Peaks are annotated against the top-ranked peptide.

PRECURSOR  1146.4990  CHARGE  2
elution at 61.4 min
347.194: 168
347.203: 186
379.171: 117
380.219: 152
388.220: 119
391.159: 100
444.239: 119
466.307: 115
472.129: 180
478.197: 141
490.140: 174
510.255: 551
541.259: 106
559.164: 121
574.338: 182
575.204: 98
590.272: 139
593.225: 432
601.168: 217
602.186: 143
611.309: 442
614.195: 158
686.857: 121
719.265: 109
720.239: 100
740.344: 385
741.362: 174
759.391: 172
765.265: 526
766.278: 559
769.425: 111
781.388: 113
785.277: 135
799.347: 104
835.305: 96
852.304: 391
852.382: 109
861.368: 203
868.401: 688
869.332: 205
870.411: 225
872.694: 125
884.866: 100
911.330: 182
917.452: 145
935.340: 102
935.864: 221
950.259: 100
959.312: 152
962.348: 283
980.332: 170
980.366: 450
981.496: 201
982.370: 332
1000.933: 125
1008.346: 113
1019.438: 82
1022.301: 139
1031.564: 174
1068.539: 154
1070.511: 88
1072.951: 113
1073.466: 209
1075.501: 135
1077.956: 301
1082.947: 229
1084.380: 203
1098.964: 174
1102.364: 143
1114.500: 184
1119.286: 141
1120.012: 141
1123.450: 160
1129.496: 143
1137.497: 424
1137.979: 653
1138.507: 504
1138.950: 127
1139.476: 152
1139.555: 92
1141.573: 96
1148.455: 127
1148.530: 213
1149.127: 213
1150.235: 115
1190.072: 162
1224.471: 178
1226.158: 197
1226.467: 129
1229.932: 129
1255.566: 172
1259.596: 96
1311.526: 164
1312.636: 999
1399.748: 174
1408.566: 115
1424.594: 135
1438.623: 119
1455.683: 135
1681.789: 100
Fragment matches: y3 at 347.19 | y4 at 510.26 | y5 at 611.31 | y6 at 740.34 | y7 at 868.40 | y8 at 981.50 | y9 at 1068.54 | y11 at 1312.64 | y19^2 at 1072.95 | b3 at 391.16 | b4 at 478.20 | b5 at 593.23 | b7 at 765.27 | b8 at 852.30 | b9 at 980.37 | b11 at 1224.47 | b12 at 1311.53 | b13 at 1424.59 | y15-H2O at 1681.79 | b5-H2O at 575.20 | b9-H2O at 962.35 | precursor-H2O^2 at 1137.50 | precursor-NH3^2 at 1137.98
Top hit: FQDSDGDSQPFSLQETYEAK (confident, 99%)
Calculated monoisotopic mass: 2290.9866 Da | Bond coverage: 14 of 19 | Taxon: Homo sapiens | Observed mass: 2290.983 Da | Termini: one end was not made by the enzyme | Order not fixed by the main ion series: Q2-D3, G6-D7, P10-F11, E18-K20

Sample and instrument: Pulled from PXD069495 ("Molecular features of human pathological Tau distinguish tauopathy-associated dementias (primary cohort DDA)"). Species sampled: Homo sapiens. Sample conditions: material: cerebral cortex; clinical group: Alzheimer disease; extract: sarkosyl-insoluble fraction. Enzyme used for proteolysis: trypsin. For these measurements the instrument was timsTOF Pro.